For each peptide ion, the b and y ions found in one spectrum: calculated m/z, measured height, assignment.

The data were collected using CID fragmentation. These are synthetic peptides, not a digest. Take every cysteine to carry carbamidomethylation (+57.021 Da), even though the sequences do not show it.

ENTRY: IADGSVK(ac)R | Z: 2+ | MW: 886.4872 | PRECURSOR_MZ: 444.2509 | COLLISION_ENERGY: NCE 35
peak_mz,Relative intensity,ion
774.41,18.0,y7
713.38,3.0,b7
703.37,100.0,y6
588.35,22.0,y5
543.28,2.0,b6
531.32,8.0,y4
387.71,3.0,y7^2
357.18,3.0,b4
352.19,5.0,y6^2
345.22,8.0,y2
300.16,12.0,b3
185.13,29.0,b2
175.12,6.0,y1
END

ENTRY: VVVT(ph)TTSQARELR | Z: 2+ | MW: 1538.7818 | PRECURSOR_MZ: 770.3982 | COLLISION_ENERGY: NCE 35
peak_mz,Relative intensity,ion
1365.68,6.0,b12
1341.65,1.0,y11
1252.59,16.0,b11
1242.58,2.0,y10
1123.55,3.0,b10
1061.57,5.0,y9
967.45,1.0,b9
960.52,6.0,y8
859.47,12.0,y7
720.86,19.0,y12^2
683.34,2.0,b12^2
681.32,5.0,b6
671.33,5.0,y11^2
644.38,7.0,y5
626.80,3.0,b11^2
621.80,2.0,y10^2
580.27,4.0,b5
573.35,23.0,y4
562.28,2.0,b10^2
531.29,100.0,y9^2
480.76,14.0,y8^2
430.24,2.0,y7^2
417.25,6.0,y3
298.21,2.0,b3
288.20,37.0,y2
END

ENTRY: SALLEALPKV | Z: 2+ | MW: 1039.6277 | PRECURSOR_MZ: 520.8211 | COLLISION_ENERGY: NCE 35
peak_mz,Relative intensity,ion
923.56,11.0,b9
882.57,20.0,y8
795.46,7.0,b8
769.48,36.0,y7
698.41,82.0,b7
656.40,41.0,y6
585.32,32.0,b6
527.36,12.0,y5
514.29,5.0,b5
477.31,6.0,y9^2
462.28,28.0,b9^2
456.32,33.0,y4
441.79,41.0,y8^2
385.24,18.0,b4
343.23,100.0,y3
272.16,16.0,b3
246.18,5.0,y2
159.08,3.0,b2
END

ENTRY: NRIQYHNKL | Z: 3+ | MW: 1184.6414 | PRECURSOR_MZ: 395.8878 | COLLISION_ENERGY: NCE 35
peak_mz,Relative intensity,ion
812.42,2.7,b6
675.36,12.3,b5
674.36,4.1,y5
536.31,100.0,y8^2
527.78,30.1,b8^2
512.29,21.9,b4
511.30,12.3,y4
463.73,13.7,b7^2
458.26,2.7,y7^2
406.71,4.1,b6^2
401.71,4.1,y6^2
384.24,28.8,b3
374.24,15.1,y3
338.18,8.2,b5^2
271.15,5.5,b2
260.20,2.7,y2
256.65,12.3,b4^2
136.08,6.8,b2^2
132.10,5.5,y1
END

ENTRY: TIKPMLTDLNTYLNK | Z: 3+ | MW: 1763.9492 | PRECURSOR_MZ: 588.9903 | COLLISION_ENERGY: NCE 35
peak_mz,Relative intensity,ion
1127.61,1.2,b10
1081.55,3.6,y9
1013.57,9.6,b9
980.50,13.3,y8
900.49,51.8,b8
865.48,12.0,y7
832.46,3.6,y14^2
809.93,28.9,b14^2
785.46,20.5,b7
775.92,53.0,y13^2
752.39,100.0,y6
711.87,13.3,y12^2
696.37,13.3,b12^2
684.41,26.5,b6
663.34,1.2,y11^2
638.35,38.5,y5
614.83,10.8,b11^2
597.82,3.6,y10^2
571.33,86.8,b5
564.31,42.2,b10^2
541.28,19.3,y9^2
537.30,37.4,y4
507.29,71.1,b9^2
490.76,12.0,y8^2
450.75,51.8,b8^2
440.29,2.4,b4
433.24,12.0,y7^2
393.23,21.7,b7^2
376.70,7.2,y6^2
374.24,19.3,y3
343.23,13.3,b3
319.68,2.4,y5^2
286.17,20.5,b5^2
261.16,19.3,y2
215.14,14.5,b2
187.62,12.0,y3^2
END

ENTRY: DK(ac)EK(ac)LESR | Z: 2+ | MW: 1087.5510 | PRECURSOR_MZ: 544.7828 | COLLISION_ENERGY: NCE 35
peak_mz,Relative intensity,ion
914.45,8.0,b7
827.41,29.0,b6
803.43,100.0,y6
698.37,28.0,b5
674.38,48.0,y5
585.29,28.0,b4
504.28,48.0,y4
487.27,18.0,y7^2
457.73,2.0,b7^2
415.18,28.0,b3
414.21,7.0,b6^2
402.22,2.0,y6^2
391.19,53.0,y3
286.14,43.0,b2
262.15,41.0,y2
175.12,5.0,y1
END

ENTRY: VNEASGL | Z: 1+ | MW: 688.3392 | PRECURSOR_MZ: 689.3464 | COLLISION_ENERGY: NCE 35
peak_mz,Relative intensity,ion
590.28,10.0,y6
558.25,74.0,b6
501.23,75.0,b5
476.24,39.0,y5
414.20,100.0,b4
347.19,13.0,y4
343.16,29.0,b3
276.16,10.0,y3
214.12,15.0,b2
END

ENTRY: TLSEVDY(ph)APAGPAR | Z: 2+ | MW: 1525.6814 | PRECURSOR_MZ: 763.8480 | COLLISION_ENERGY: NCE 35
peak_mz,Relative intensity,ion
1352.58,3.0,b13
1312.56,10.0,y12
1225.52,4.0,y11
1184.49,3.0,b11
1127.47,10.0,b10
1096.48,33.0,y10
1056.43,2.0,b9
997.41,85.0,y9
959.38,32.0,b8
888.34,16.0,b7
882.39,26.0,y8
713.32,2.0,y13^2
656.78,32.0,y12^2
645.31,12.0,b6
639.36,42.0,y7
613.27,3.0,y11^2
568.32,100.0,y6
548.74,12.0,y10^2
530.28,12.0,b5
471.27,4.0,y5
431.21,9.0,b4
400.23,18.0,y4
343.21,5.0,y3
302.17,2.0,b3
END

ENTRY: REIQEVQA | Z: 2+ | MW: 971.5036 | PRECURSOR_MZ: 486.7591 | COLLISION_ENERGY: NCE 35
peak_mz,Relative intensity,ion
883.46,1.0,b7
755.40,59.0,b6
656.34,27.0,b5
574.28,2.0,y5
527.29,10.0,b4
446.22,4.0,y4
442.24,100.0,b7^2
399.24,4.0,b3
378.21,99.0,b6^2
328.67,4.0,b5^2
317.18,4.0,y3
218.11,19.0,y2
END

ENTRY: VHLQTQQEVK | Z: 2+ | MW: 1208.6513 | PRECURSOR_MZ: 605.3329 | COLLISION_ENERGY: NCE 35
peak_mz,Relative intensity,ion
1063.55,11.0,b9
973.53,100.0,y8
964.48,16.0,b8
860.45,38.0,y7
835.44,4.0,b7
732.39,20.0,y6
707.38,4.0,b6
631.34,5.0,y5
579.32,3.0,b5
555.80,61.0,y9^2
503.28,4.0,y4
487.27,1.0,y8^2
482.75,2.0,b8^2
478.28,8.0,b4
375.22,2.0,y3
350.22,28.0,b3
246.18,6.0,y2
237.13,45.0,b2
END

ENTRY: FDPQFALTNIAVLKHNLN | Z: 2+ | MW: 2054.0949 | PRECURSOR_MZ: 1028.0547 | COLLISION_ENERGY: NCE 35
peak_mz,Relative intensity,ion
1567.90,6.8,y14
1430.77,9.1,b13
1420.83,13.6,y13
1349.79,13.6,y12
1317.68,11.4,b12
1236.71,20.5,y11
1218.62,11.4,b11
1147.58,13.6,b10
1135.66,13.6,y10
962.03,47.7,b17^2
954.52,9.1,y17^2
920.45,6.8,b8
908.53,25.0,y8
905.49,22.7,b16^2
897.01,100.0,y16^2
848.48,2.3,y15^2
837.49,13.6,y7
819.40,13.6,b7
784.45,4.5,y14^2
738.43,22.7,y6
706.32,11.4,b6
635.28,6.8,b5
625.34,20.5,y5
497.25,13.6,y4
END